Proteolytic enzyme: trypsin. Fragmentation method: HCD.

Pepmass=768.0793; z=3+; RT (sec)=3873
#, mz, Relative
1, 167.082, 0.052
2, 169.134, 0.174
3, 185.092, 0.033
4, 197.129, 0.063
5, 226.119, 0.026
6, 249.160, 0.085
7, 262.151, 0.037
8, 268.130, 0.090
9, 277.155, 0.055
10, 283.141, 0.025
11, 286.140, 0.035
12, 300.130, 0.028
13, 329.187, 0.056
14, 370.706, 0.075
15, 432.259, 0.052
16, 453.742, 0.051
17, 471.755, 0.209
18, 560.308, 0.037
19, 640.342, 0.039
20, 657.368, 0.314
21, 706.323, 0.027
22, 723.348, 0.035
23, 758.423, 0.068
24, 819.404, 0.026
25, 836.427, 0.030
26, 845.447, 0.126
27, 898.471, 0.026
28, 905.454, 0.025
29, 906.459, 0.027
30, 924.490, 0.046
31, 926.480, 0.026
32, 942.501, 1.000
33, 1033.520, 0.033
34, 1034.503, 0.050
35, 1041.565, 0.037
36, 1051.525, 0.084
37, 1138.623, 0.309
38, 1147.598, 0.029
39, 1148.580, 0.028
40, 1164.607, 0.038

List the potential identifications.
YLFNGQLSAGLPVPSTPQGISR
Confidence: 0.99

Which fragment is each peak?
[(167.08, "internal PS-H2O"), (169.13, "internal PV-CO"), (185.09, "internal PS"), (197.13, "internal PV"), (226.12, "internal PQ"), (249.16, "a2+"), (262.15, "y2+"), (268.13, "internal PST-H2O"), (277.16, "b2+"), (283.14, "internal PQG"), (286.14, "internal PST"), (300.13, "internal NGQ"), (329.19, "y6++"), (370.71, "y7-H2O++"), (432.26, "y4+"), (471.76, "y9++"), (640.34, "y6-NH3+"), (657.37, "y6+"), (706.32, "b6-NH3+"), (723.35, "b6+"), (758.42, "y7+"), (819.40, "b7-NH3+"), (836.43, "b7+"), (845.45, "y8+"), (905.45, "b8-H2O+"), (906.46, "b8-H2O+ M+1"), (924.49, "y9-H2O+"), (942.50, "y9+"), (1033.52, "b10-H2O+"), (1034.50, "b10-NH3+"), (1041.57, "y10+"), (1051.53, "b10+"), (1138.62, "y11+"), (1164.61, "b11+")]

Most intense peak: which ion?
Peak m/z 942.501 -> y9+: the last 9 residues (PSTPQGISR), charge 1+.

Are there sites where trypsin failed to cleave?
Missed cleavages: none.

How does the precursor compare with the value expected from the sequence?
Error +1.9 ppm vs. calculated m/z 768.0779.

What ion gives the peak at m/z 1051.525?
The peak at m/z 1051.525 is assigned to b10+, which represents the first 10 residues (YLFNGQLSAG), charge 1+.